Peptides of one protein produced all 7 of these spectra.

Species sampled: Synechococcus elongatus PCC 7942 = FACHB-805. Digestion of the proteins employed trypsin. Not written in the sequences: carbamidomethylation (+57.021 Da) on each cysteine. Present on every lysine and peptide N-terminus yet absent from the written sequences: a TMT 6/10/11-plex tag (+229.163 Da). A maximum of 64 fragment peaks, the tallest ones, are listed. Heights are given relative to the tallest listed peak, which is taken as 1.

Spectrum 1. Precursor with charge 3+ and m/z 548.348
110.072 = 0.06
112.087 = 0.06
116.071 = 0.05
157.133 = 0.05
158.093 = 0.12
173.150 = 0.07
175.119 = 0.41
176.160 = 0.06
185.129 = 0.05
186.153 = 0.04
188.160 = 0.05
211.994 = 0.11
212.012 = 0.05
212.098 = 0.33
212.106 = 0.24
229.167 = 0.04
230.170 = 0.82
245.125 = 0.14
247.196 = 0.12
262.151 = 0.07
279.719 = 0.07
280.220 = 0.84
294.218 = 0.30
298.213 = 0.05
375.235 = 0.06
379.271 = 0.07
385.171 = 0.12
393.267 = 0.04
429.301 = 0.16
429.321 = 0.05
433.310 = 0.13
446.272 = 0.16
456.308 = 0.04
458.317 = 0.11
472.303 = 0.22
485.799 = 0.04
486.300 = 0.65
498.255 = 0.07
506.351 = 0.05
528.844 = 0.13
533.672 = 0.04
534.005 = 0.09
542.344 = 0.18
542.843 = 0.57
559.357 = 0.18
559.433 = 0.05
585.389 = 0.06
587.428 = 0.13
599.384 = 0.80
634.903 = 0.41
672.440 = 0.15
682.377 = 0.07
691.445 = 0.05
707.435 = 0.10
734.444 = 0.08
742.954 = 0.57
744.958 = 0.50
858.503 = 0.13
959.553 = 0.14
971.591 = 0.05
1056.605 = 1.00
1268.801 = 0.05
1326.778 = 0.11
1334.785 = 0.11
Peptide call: KPTGEILAISR
Confidence: secure
Ions assigned:
m/z 175.119: y1
m/z 262.151: y2
m/z 375.235: y3
m/z 446.272: y4
m/z 559.357: y5
m/z 672.440: y6
m/z 858.503: y8
m/z 959.553: y9
m/z 1056.605: y10
m/z 587.428: b1
m/z 294.218: b1²⁺
m/z 393.267: b3²⁺
m/z 971.591: b5
m/z 486.300: b5²⁺
m/z 542.843: b6²⁺
m/z 599.384: b7²⁺
m/z 1268.801: b8
m/z 634.903: b8²⁺
m/z 691.445: b9²⁺
m/z 158.093: y1-NH3
m/z 245.125: y2-NH3
m/z 559.433: a1
m/z 542.344: precursor-H2O³⁺
m/z 157.133: internal LA-CO
m/z 185.129: internal LA
m/z 298.213: internal ILA
m/z 385.171: internal PTGE
m/z 498.255: internal PTGEI
m/z 112.087: imm(R-NH3)
m/z 230.170: cleaved tag

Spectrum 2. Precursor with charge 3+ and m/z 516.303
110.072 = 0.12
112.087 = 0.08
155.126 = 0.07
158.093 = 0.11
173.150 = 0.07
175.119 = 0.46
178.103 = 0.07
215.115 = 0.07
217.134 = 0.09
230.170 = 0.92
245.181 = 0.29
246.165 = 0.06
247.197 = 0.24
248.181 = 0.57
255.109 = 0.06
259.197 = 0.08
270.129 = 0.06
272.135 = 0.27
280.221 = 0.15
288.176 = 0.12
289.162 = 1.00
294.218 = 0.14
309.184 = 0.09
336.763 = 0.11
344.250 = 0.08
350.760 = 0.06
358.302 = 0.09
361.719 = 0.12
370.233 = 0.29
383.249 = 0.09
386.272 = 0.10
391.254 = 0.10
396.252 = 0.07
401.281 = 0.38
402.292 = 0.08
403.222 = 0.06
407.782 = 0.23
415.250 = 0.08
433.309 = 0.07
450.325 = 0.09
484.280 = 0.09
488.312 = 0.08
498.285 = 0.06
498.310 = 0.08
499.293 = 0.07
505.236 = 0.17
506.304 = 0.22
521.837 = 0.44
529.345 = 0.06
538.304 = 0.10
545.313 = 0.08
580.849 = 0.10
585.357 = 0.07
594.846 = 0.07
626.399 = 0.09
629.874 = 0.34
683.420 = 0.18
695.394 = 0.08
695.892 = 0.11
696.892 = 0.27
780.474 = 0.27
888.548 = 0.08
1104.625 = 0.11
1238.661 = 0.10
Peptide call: KINIDTDNR
Confidence: secure
Ions assigned:
m/z 175.119: y1
m/z 289.162: y2
m/z 505.236: y4
m/z 294.218: b1²⁺
m/z 350.760: b2²⁺
m/z 407.782: b3²⁺
m/z 521.837: b5²⁺
m/z 629.874: b7²⁺
m/z 158.093: y1-NH3
m/z 272.135: y2-NH3
m/z 112.087: imm(R-NH3)
m/z 230.170: cleaved tag

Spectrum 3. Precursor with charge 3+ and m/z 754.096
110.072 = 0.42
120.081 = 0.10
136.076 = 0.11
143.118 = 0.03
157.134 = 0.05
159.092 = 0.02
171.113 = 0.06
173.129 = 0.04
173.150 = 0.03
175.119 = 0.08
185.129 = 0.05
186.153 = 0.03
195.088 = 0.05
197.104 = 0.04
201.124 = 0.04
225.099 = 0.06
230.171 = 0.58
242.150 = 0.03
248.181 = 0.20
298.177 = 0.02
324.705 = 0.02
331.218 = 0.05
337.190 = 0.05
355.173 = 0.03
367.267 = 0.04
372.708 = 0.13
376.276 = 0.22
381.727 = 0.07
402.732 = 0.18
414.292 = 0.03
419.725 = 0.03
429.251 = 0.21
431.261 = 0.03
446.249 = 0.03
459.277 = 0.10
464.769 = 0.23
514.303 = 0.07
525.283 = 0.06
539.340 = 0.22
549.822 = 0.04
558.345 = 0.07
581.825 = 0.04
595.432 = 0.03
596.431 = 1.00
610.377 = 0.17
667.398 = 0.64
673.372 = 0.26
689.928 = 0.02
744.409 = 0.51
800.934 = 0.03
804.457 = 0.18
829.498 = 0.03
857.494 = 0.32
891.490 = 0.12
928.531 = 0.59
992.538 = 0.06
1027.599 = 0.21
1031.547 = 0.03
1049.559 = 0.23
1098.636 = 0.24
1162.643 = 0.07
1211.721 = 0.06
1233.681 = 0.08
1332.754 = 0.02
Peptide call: TQVDALAVAIGTSHGAYK
Confidence: secure
Ions assigned:
m/z 376.276: y1
m/z 539.340: y2
m/z 610.377: y3
m/z 667.398: y4
m/z 804.457: y5
m/z 402.732: y5²⁺
m/z 891.490: y6
m/z 446.249: y6²⁺
m/z 992.538: y7
m/z 1049.559: y8
m/z 525.283: y8²⁺
m/z 1162.643: y9
m/z 581.825: y9²⁺
m/z 1233.681: y10
m/z 1332.754: y11
m/z 331.218: b1
m/z 459.277: b2
m/z 558.345: b3
m/z 673.372: b4
m/z 744.409: b5
m/z 857.494: b6
m/z 928.531: b7
m/z 1027.599: b8
m/z 1098.636: b9
m/z 1211.721: b10
m/z 1031.547: y8-H2O
m/z 829.498: a6
m/z 143.118: internal AV-CO
m/z 157.134: internal AL-CO
m/z 171.113: internal AV
m/z 185.129: internal AL
m/z 195.088: internal HG
m/z 197.104: internal SH-CO
m/z 225.099: internal SH
m/z 242.150: internal AVA
m/z 110.072: imm(H)
m/z 136.076: imm(Y)
m/z 230.171: cleaved tag

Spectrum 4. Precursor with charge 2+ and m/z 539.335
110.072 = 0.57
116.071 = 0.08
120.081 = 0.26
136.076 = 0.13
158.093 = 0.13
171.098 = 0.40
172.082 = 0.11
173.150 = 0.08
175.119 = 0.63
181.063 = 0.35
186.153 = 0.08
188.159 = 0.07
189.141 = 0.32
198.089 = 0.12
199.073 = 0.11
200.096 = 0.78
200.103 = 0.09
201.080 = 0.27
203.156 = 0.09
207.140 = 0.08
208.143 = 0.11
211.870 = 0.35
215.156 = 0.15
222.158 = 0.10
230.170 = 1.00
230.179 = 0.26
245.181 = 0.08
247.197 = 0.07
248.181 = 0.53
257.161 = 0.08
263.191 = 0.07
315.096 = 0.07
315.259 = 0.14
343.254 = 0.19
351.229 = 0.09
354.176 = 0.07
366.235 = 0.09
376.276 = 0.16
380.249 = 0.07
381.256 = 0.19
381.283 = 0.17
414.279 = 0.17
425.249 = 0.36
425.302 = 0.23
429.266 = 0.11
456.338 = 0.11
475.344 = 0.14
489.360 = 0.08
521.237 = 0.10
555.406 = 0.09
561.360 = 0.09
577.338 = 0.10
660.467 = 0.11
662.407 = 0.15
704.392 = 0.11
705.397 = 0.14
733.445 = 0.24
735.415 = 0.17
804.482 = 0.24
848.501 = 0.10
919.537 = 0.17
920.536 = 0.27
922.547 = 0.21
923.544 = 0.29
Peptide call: LAFTAAVR
Confidence: secure
Ions assigned:
m/z 175.119: y1
m/z 735.415: y7
m/z 343.254: b1
m/z 561.360: b3
m/z 662.407: b4
m/z 733.445: b5
m/z 804.482: b6
m/z 158.093: y1-NH3
m/z 257.161: y2-NH3
m/z 315.259: a1
m/z 120.081: imm(F)
m/z 230.170: cleaved tag

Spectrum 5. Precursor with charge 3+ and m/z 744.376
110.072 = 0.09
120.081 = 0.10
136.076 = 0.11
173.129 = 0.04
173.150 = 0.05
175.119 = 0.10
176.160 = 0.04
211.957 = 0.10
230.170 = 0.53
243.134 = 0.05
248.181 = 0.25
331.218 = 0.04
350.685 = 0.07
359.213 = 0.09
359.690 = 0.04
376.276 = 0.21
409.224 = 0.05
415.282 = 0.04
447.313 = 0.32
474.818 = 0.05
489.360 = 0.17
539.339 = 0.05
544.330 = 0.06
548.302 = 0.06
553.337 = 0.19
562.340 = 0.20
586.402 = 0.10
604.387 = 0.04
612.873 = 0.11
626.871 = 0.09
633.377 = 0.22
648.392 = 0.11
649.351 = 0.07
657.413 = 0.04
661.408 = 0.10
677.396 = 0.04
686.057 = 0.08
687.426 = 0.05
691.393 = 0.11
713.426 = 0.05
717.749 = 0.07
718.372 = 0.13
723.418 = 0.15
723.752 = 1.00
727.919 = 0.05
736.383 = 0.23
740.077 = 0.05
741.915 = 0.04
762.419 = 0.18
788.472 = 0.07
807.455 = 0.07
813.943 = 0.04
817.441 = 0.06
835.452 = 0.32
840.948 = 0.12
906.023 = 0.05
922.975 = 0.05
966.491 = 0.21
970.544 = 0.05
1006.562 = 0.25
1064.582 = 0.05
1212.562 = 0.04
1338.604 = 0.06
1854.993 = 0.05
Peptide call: NGFTSVMMDGSLEADAK
Confidence: secure
Ions assigned:
m/z 376.276: y1
m/z 447.313: y2
m/z 562.340: y3
m/z 633.377: y4
m/z 762.419: y5
m/z 548.302: b3
m/z 649.351: b4
m/z 736.383: b5
m/z 835.452: b6
m/z 966.491: b7
m/z 1212.562: b9
m/z 544.330: y3-H2O
m/z 718.372: b5-H2O
m/z 817.441: b6-H2O
m/z 1338.604: b11-H2O
m/z 807.455: a6
m/z 120.081: imm(F)
m/z 230.170: cleaved tag

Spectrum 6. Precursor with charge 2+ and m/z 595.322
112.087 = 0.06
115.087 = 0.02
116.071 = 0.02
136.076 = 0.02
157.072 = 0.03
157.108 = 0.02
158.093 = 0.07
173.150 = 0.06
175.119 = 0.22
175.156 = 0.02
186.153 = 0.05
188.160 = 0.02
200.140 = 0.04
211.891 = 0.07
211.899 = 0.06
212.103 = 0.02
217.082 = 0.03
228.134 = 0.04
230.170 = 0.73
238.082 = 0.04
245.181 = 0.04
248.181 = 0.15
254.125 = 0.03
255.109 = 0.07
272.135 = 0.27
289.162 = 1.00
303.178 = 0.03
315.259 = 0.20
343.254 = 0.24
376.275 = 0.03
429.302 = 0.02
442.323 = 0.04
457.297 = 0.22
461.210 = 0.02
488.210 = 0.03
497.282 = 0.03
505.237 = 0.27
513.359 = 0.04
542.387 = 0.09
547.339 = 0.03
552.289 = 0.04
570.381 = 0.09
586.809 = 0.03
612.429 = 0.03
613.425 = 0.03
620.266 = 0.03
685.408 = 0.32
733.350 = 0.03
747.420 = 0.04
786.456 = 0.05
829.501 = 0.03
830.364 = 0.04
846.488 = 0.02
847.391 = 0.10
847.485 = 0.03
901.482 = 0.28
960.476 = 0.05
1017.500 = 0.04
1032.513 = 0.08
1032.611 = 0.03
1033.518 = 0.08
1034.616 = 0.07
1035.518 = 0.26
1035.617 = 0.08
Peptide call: INIDTDNR
Confidence: secure
Ions assigned:
m/z 175.119: y1
m/z 289.162: y2
m/z 505.237: y4
m/z 620.266: y5
m/z 733.350: y6
m/z 847.391: y7
m/z 343.254: b1
m/z 457.297: b2
m/z 570.381: b3
m/z 685.408: b4
m/z 786.456: b5
m/z 901.482: b6
m/z 157.108: y1-H2O
m/z 158.093: y1-NH3
m/z 272.135: y2-NH3
m/z 488.210: y4-NH3
m/z 830.364: y7-NH3
m/z 315.259: a1
m/z 429.302: a2
m/z 542.387: a3
m/z 586.809: precursor-NH3²⁺
m/z 200.140: internal NI-CO
m/z 217.082: internal DT
m/z 228.134: internal NI
m/z 112.087: imm(R-NH3)
m/z 230.170: cleaved tag
Probable second peptide in the scan: LVAEGNK, charge 2, m/z 594.87; its peaks: y1 376.275, b2 442.323, b3 513.359, y3 547.339, y5 747.420, y6 846.488

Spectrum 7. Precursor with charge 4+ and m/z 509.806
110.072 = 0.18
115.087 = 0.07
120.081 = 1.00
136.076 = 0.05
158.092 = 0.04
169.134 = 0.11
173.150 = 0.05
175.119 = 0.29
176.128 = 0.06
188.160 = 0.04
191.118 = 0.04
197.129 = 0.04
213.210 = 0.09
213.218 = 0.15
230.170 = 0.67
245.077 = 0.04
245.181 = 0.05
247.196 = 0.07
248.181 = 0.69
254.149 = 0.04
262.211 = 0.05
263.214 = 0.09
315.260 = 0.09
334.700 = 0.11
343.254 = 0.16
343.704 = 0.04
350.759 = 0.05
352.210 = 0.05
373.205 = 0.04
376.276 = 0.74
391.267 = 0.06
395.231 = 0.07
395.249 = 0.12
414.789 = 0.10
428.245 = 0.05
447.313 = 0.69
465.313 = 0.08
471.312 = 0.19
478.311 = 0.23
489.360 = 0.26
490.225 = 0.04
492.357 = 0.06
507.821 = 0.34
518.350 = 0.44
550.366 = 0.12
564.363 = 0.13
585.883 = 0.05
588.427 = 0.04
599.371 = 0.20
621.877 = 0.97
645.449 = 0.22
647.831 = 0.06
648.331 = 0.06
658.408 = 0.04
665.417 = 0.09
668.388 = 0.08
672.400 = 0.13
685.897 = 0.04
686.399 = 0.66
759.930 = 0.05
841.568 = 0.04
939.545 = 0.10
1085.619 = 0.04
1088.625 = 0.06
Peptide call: IKQEGLDEFAAK
Confidence: secure
Ions assigned:
m/z 376.276: y1
m/z 447.313: y2
m/z 518.350: y3
m/z 665.417: y4
m/z 343.254: b1
m/z 350.759: b2²⁺
m/z 414.789: b3²⁺
m/z 507.821: b5²⁺
m/z 564.363: b6²⁺
m/z 621.877: b7²⁺
m/z 686.399: b8²⁺
m/z 759.930: b9²⁺
m/z 315.260: a1
m/z 245.077: internal DE
m/z 120.081: imm(F)
m/z 230.170: cleaved tag
Probable second peptide in the scan: LQQSPVGVIK, charge 3, m/z 509.66; its peaks: b2 471.312, y2 489.360, y3 588.427, b3 599.371, y4 645.449, y6 841.568, b7 939.545

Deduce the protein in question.
Fructose-1,6-bisphosphate aldolase (cbbA, Q8VW88).

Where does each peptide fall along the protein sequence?
NGFTSVMMDGSLEADAK (97-113), TQVDALAVAIGTSHGAYK (185-202), KPTGEILAISR (206-216), KINIDTDNR (273-281), INIDTDNR (274-281), LAFTAAVR (282-289), IKQEGLDEFAAK (332-343).

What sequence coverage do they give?
Residue count: 75 covered of 357 total (21%).